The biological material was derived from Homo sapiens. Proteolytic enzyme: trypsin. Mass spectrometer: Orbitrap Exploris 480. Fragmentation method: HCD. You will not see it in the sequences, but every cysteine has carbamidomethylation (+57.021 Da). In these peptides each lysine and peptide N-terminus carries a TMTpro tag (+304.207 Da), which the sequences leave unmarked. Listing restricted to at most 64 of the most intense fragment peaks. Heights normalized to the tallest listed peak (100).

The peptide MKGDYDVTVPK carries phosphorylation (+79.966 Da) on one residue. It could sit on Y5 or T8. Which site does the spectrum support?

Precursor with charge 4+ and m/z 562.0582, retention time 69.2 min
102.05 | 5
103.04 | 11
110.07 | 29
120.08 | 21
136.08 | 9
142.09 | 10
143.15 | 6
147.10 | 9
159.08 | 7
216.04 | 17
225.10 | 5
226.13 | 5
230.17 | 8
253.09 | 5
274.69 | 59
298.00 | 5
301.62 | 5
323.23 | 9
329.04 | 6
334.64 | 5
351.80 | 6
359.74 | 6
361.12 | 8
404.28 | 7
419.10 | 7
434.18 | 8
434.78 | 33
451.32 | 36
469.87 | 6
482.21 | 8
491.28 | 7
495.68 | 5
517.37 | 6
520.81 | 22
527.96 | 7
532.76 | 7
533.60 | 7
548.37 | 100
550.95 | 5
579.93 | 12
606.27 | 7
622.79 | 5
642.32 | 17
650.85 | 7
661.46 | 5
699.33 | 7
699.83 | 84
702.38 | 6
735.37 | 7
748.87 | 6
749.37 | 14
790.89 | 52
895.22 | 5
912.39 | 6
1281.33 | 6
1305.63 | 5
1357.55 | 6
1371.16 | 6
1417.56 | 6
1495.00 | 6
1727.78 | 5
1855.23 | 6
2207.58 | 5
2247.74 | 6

The peptide is MKGDY(ph)DVTVPK; the site is Y5. Y5 fits b5²⁺ at 642.32, b6²⁺ at 699.83 and b7²⁺ at 749.37; the alternative, T8, fails to.

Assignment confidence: 99%
Assignments: Imm-Y (136.08), Imm-Y(ph) (216.04), y2²⁺ (274.69), b2²⁺ (434.78), y1 (451.32), b4²⁺ (520.81), y2 (548.37), b5²⁺ (642.32), b6²⁺ (699.83), b7²⁺ (749.37), b8-H2O²⁺ (790.89)